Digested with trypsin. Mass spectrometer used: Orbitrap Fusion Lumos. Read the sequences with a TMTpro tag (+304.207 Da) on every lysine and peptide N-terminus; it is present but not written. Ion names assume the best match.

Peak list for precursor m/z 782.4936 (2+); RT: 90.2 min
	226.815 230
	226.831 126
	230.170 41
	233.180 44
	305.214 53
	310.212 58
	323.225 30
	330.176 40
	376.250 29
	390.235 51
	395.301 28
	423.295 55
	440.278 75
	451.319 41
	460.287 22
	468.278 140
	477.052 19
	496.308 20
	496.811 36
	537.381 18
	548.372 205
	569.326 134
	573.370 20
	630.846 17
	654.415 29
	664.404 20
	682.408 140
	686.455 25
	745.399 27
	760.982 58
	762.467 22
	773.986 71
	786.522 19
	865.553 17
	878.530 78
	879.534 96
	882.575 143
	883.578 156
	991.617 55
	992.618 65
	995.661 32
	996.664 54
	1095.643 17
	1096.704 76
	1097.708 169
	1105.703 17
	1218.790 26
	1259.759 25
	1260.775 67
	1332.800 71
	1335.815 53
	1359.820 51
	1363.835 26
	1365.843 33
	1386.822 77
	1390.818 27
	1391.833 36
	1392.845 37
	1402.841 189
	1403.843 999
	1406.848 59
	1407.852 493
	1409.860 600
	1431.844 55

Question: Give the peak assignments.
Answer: 460.287 -> y4, 573.370 -> y5 +I, 686.455 -> y6 +L, 882.575 -> y8 +PV, 995.661 -> y9 +L, 1096.704 -> y10 +T, 468.278 -> b1 +Y, 569.326 -> b2 +T, 682.408 -> b3 +L, 878.530 -> b5 +PV, 991.617 -> b6 +L, 330.176 -> y3-NH3, 865.553 -> y8-NH3, 664.404 -> b3-H2O, 440.278 -> a1, 654.415 -> a3, 773.986 -> p-NH3++, 305.214 -> intact tag, 883.578 -> y8 M+1, 992.618 -> b6 M+1

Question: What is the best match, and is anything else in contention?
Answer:
* YTLPVLILTAR - almost certain

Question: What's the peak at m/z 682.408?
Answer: It is b3 at m/z 682.408: the first 3 residues (YTL), charge 1+.

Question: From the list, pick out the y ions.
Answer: y4, y5, y6, y8, y9 and y10.